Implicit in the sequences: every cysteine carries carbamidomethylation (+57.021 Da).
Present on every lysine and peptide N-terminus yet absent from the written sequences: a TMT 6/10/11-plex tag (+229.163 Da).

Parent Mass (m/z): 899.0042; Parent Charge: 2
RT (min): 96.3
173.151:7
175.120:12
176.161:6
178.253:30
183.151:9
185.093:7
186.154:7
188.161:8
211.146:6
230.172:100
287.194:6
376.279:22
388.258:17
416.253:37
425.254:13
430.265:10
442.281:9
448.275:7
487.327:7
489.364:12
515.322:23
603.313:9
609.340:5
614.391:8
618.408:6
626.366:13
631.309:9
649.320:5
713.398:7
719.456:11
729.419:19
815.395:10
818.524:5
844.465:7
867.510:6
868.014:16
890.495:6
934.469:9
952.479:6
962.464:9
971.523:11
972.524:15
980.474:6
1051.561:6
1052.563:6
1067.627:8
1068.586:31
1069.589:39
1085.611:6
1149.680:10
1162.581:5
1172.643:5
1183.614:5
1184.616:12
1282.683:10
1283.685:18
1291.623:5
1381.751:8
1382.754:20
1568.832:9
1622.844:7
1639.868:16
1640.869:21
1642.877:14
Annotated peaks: 175.120 [y(1)+], 230.172 [tag ion], 388.258 [a(1)+], 416.253 [b(1)+], 425.254 [y(4)-NH3+], 442.281 [y(4)+], 487.327 [a(2)+], 515.322 [b(2)+], 609.340 [y(6)-NH3+], 614.391 [b(3)+], 626.366 [y(6)+], 713.398 [y(7)+], 729.419 [b(4)+], 890.495 [p-NH3++], 971.523 [b(6)+], 1051.561 [y(10)-NH3+], 1052.563 [y(10)-NH3+ iso1], 1068.586 [y(10)+], 1069.589 [y(10)+ iso1], 1183.614 [y(11)+], 1282.683 [y(12)+], 1381.751 [y(13)+]
Sequence: WVVDNQLSPSPLGR (prob. 99%)
Mods: only the fixed ones
Formula: C78[13C]4H130N21[15N]O23
Theoretical neutral mass: 1795.9784 Da
Explained intensity: 48%
Bonds covered: 9 of 13
Taxon: Desulfitobacterium hafniense
Measured neutral mass: 1795.994 Da
Stretches of unproven order: N5-Q6, P9-S10, P11-G13

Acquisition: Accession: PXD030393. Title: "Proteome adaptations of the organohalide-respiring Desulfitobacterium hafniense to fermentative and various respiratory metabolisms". Sample origin: Desulfitobacterium hafniense DCB-2. Sample conditions: strain: DCB-2; material: cells; extract: OFF-Gel peptide fraction; fraction: 07. Peptides were produced with trypsin as the protease. Acquisition details: instrument Orbitrap Fusion Lumos, fragmentation HCD.